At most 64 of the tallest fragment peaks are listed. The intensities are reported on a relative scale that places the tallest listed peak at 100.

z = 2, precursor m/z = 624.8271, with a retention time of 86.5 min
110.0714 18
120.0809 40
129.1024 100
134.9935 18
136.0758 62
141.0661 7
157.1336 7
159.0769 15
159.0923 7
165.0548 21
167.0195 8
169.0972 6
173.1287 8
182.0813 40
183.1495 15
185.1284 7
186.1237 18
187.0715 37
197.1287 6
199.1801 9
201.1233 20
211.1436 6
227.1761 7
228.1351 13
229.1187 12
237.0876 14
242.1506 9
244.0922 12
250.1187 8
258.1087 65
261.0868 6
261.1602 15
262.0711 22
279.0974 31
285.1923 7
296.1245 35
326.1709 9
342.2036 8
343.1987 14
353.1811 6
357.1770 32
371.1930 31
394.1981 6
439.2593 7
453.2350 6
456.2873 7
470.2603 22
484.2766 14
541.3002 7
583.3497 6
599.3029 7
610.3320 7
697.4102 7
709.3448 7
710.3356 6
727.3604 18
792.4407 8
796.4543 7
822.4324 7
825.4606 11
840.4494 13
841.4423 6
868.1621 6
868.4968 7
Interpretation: GEALIQDLINY
Confidence: firm
Molecular formula: C56H89N13O19
Calculated mass: 1247.6398 Da
Cleavages seen: 8 of 10
Protein: Phosphomannomutase 2 (PMM2, O15305)
Protein positions: 92-102
Organism: Homo sapiens
Measured neutral mass: 1247.640 Da
Residues the ladder does not order: G1-E2, Q6-D7
Peaks accounted for: 136.0758 (Y immonium); 159.0769 (a2); 182.0813 (y1); 187.0715 (b2); 258.1087 (b3); 279.0974 (y2-NH3); 296.1245 (y2); 342.2036 (internal DLI); 343.1987 (a4); 353.1811 (b4-H2O); 357.1770 (internal IQD); 371.1930 (b4); 470.2603 (internal LIQD); 484.2766 (b5); 710.3356 (b7-NH3); 727.3604 (b7); 822.4324 (b8-H2O); 840.4494 (b8)

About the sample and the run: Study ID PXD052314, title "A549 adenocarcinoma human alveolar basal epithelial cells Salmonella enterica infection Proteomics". Organisms in this study: Escherichia coli and Homo sapiens. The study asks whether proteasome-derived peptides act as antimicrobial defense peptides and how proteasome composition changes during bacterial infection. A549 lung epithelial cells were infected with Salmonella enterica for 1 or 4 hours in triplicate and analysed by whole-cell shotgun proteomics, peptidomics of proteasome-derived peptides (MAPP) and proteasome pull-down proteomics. Experimental condition: strain: A549; material: cells. The experiment did not involve protease digestion of the sample. Spectra from Orbitrap Exploris 480, fragmentation method HCD.